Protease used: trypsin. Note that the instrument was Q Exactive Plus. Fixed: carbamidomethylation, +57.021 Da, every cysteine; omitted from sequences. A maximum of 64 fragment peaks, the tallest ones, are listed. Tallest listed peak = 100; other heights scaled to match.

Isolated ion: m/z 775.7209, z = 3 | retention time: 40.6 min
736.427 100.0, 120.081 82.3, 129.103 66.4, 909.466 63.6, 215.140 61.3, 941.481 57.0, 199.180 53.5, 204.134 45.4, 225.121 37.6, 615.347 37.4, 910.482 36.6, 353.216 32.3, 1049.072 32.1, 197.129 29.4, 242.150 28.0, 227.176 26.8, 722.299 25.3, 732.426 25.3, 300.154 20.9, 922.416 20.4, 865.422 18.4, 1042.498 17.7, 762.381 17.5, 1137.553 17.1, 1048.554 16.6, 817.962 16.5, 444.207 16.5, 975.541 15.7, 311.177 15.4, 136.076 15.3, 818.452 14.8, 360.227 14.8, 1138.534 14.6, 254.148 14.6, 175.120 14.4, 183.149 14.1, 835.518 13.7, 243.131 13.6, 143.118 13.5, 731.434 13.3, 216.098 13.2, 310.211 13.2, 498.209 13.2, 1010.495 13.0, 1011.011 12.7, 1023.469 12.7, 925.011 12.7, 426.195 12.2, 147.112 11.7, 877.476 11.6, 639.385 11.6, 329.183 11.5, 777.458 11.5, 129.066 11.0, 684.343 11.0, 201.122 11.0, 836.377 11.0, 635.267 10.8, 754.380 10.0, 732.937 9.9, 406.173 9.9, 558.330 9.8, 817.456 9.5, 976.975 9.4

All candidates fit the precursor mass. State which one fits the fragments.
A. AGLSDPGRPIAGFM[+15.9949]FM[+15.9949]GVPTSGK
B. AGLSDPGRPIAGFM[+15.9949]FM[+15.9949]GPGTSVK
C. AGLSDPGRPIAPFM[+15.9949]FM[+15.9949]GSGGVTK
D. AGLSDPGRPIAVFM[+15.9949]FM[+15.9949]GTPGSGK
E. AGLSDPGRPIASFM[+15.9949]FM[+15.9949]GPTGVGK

(E)
Matched b and y ions by option: 9 for A, 8 for B, 8 for C, 9 for D and 14 for E.

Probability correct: 0.99
Fragment matches: 147.112 -> y1 | 204.134 -> y2 | 360.227 -> y4 | 558.330 -> y6 | 615.347 -> y7 | 762.381 -> y8 | 909.466 -> y9 | 941.481 -> y18(2+) | 1042.498 -> y20(2+) | 129.066 -> b2 | 242.150 -> b3 | 329.183 -> b4 | 444.207 -> b5 | 754.380 -> b8 | 129.103 -> y1-H2O | 311.177 -> b4-H2O | 426.195 -> b5-H2O | 120.081 -> imm. F